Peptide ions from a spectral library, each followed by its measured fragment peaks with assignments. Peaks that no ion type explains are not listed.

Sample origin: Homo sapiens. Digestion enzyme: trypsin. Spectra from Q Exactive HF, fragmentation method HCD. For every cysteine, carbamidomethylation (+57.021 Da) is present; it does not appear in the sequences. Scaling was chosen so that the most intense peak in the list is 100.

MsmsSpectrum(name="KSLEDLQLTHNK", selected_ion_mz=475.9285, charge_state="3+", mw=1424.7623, moz=[101.071, 102.055, 110.071, 129.102, 130.086, 147.113, 173.129, 201.123, 239.116, 261.155, 358.160, 362.193, 398.216, 445.195, 458.265, 499.261, 556.263, 573.285, 612.346, 686.371, 723.380, 740.408, 814.431], abundance=[40, 20, 37, 100, 23, 25, 48, 32, 10, 39, 10, 10, 49, 8, 24, 51, 24, 75, 69, 28, 34, 9, 8], ann=["imm(Q)", "imm(E)", "imm(H)", "y1-H2O+", "y1-NH3+", "y1+", "int SL-CO", "int SL", "int TH", "y2+", "int LED", "y6-NH3++", "y3+", "int SLED", "b4+", "y4+", "b5-NH3+", "b5+", "y5+", "b6+", "y6-NH3+", "y6+", "b7+"])
Est. probability: 99%

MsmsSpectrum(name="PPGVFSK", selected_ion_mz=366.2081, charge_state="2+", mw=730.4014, moz=[60.045, 70.065, 72.081, 84.081, 120.081, 129.102, 130.086, 147.113, 155.081, 167.118, 216.134, 234.145, 254.150, 317.681, 323.208, 351.202, 381.213, 401.218, 480.282, 488.250, 498.270, 537.303, 616.346, 634.356], abundance=[2, 100, 2, 10, 5, 11, 6, 7, 6, 1, 2, 6, 11, 16, 2, 4, 9, 4, 2, 2, 2, 7, 2, 19], ann=["imm(S)", "imm(P)", "imm(V)", "imm(K-NH3)", "imm(F)", "y1-H2O+", "y1-NH3+", "y1+", "int PG", "a2+", "y2-H2O+", "y2+", "int PGV", "y6++", "a4+", "b4+", "y3+", "int PGVF", "y4+", "int PGVFS", "b5+", "y5+", "y6-H2O+", "y6+"])
Est. probability: 99%

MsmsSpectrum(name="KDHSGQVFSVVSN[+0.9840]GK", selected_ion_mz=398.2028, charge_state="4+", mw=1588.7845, moz=[110.071, 120.081, 129.102, 130.086, 147.113, 204.134, 319.164, 376.685, 406.193, 505.260, 653.296], abundance=[58, 87, 100, 41, 50, 32, 18, 12, 40, 17, 12], ann=["imm(H)", "imm(F)", "y1-H2O+", "y1-NH3+", "y1+", "y2+", "y3+", "b7++", "y4+", "y5+", "b6+"])
Est. probability: 98%